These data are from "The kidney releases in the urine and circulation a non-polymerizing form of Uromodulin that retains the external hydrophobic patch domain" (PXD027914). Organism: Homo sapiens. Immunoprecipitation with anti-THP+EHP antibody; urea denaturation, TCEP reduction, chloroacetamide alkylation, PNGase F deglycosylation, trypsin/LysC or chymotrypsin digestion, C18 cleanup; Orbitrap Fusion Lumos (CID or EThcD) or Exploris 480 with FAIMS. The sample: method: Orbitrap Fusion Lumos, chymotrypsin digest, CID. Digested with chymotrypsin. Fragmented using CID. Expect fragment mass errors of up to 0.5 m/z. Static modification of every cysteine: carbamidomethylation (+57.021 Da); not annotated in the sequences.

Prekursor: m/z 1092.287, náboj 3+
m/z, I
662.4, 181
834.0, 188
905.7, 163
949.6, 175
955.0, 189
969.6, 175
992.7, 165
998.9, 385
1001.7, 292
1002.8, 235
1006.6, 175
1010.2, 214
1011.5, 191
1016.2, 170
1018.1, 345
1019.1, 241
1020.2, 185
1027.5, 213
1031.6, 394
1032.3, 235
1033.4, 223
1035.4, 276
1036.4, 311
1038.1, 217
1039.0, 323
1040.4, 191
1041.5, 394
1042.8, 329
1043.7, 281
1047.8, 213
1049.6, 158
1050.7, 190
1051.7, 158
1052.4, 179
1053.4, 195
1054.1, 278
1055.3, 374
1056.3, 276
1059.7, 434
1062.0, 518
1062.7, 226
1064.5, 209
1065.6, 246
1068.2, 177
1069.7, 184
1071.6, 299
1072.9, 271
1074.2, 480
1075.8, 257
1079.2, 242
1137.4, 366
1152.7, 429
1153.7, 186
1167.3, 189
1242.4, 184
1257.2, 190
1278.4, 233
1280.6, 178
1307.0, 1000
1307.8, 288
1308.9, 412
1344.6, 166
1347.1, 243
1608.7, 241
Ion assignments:
1152.7: y10+
1280.6: y11+ +Q
1016.2: y27+++
905.7: b16++
1062.0: b19++ +NAQ
1167.3: b21++ +PI
1344.6: b24++ or y24++
1153.7: y10+ isotope
Matches:
* KTIEDLRNKIIAATIENAQPILQIDNARL: 90%
Mods: none
Theoretical neutral mass: 3273.8409 Da
Backbone bonds with an ion: 5 of 28
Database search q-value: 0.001
Protein: Keratin, type I cytoskeletal 16 (KRT16, P08779)
Precursor neutral mass: 3273.839 Da
Order not fixed by the main ion series: K1-T2, I3-E16, N17-A18, P20-I21, L22-L29